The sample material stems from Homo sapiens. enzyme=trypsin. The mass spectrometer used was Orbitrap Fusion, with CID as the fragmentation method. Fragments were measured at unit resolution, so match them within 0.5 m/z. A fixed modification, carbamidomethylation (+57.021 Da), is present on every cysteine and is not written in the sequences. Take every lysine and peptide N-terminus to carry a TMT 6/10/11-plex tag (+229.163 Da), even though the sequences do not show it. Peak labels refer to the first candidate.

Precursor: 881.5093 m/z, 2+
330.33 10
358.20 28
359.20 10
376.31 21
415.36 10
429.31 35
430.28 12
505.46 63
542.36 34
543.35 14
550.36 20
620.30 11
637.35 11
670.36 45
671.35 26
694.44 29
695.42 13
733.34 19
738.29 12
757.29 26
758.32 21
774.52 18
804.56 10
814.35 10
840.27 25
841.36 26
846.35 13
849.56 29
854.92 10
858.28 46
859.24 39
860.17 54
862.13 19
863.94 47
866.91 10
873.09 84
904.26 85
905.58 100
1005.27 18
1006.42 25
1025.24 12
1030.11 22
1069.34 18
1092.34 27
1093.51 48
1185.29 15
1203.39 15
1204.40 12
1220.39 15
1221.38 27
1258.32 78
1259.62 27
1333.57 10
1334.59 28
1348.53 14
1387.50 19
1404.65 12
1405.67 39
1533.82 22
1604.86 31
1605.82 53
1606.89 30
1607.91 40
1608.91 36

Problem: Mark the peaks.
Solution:
ion	m/z
y1 +K	376.31
y3 +SS	550.36
y4 +S	637.35
y5 +G	694.44
y7 +PL	904.26
y9 +ST	1092.34
y11 +LQ	1333.57
y12 +A	1404.65
b1 +Q	358.20
b2 +A	429.31
b3 +L	542.36
b4 +Q	670.36
b5 +S	757.29
b6 +T	858.28
y4-NH3	620.30
b6-NH3	841.36
a1	330.33
b1 13C	359.20
b2 13C	430.28
b3 13C	543.35
b4 13C	671.35
y5 13C	695.42

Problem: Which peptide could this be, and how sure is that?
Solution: {"QALQSTPLGSSSK": "99%"}

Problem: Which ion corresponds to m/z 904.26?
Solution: The ion observed at m/z 904.26 is y7. It represents the last 7 residues (PLGSSSK), charge 1+.